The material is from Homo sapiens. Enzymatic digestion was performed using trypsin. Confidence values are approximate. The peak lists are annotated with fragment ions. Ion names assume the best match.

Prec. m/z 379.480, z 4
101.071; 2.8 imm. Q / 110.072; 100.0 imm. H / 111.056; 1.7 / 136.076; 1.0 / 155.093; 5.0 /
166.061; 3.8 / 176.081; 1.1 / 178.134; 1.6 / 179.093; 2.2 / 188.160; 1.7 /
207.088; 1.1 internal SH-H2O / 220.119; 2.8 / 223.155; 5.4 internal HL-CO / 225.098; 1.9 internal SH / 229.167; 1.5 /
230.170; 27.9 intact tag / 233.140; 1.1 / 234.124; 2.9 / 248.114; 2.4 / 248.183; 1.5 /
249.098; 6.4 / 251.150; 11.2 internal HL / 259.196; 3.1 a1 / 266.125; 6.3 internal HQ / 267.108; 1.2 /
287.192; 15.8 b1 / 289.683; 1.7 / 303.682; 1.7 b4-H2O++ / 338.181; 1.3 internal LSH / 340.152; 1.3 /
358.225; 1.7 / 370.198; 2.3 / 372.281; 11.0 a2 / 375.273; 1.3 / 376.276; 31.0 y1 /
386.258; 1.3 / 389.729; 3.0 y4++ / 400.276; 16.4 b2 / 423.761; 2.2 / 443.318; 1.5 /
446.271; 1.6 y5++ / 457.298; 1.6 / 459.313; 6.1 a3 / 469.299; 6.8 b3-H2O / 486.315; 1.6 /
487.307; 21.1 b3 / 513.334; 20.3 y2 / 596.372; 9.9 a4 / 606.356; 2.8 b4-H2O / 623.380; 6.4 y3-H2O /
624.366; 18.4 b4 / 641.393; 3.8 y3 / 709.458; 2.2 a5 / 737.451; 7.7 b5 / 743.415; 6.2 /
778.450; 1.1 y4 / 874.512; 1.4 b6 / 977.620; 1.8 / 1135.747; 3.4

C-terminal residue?
Lysine, i.e. K.

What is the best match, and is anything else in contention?
1. (+229.16)-GLSHLHQHK(+229.16)	0.99

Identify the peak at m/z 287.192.
It is b1 at m/z 287.192: the first residue (G), charge 1+.